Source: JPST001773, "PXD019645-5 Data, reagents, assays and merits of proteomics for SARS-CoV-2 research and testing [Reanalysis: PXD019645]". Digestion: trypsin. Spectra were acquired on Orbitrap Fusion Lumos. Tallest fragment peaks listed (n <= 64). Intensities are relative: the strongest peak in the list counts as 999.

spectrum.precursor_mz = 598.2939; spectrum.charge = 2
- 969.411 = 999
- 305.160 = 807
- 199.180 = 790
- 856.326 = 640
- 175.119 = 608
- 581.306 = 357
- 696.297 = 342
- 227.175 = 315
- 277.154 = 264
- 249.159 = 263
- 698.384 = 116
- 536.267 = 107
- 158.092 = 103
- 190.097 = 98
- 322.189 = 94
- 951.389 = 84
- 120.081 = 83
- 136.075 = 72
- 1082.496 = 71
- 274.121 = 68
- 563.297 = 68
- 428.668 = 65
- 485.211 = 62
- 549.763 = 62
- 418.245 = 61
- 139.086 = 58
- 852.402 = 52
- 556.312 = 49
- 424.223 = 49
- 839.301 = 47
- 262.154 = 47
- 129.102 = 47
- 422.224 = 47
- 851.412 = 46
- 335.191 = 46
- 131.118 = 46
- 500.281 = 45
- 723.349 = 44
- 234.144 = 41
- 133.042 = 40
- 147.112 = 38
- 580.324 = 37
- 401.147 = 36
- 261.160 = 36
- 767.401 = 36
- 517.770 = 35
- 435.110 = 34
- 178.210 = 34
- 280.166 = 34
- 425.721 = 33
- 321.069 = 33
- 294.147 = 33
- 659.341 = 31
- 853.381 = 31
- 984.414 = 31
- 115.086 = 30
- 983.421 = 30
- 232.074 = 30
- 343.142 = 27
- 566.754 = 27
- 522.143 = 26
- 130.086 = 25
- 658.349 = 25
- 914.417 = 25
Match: LILC[Carbamidomethyl]C[Carbamidomethyl]NSTSK
Estimated confidence: very high
PTMs: carbamidomethylation on C4 and carbamidomethylation on C5 | Elemental formula: C48H86N14O17S2 | Share of listed intensity explained: 48% | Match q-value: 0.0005 | Measured neutral mass: 1194.573 Da | Residues the ladder does not order: none
Interpreted peaks:
ion	m/z
y1-H2O	129.102
y1-NH3	130.086
imm C(cam)	133.042
y1	147.112
a2	199.180
b2	227.175
y2	234.144
internal LC[Carbamidomethyl]	274.121
internal C[Carbamidomethyl]C[Carbamidomethyl]	321.069
y3	335.191
y4	422.224
y7²⁺	428.668
internal C[Carbamidomethyl]C[Carbamidomethyl]N	435.110
y8²⁺	485.211
internal C[Carbamidomethyl]C[Carbamidomethyl]NS	522.143
y5	536.267
y6	696.297
y7-NH3	839.301
y7	856.326
y8	969.411
y9	1082.496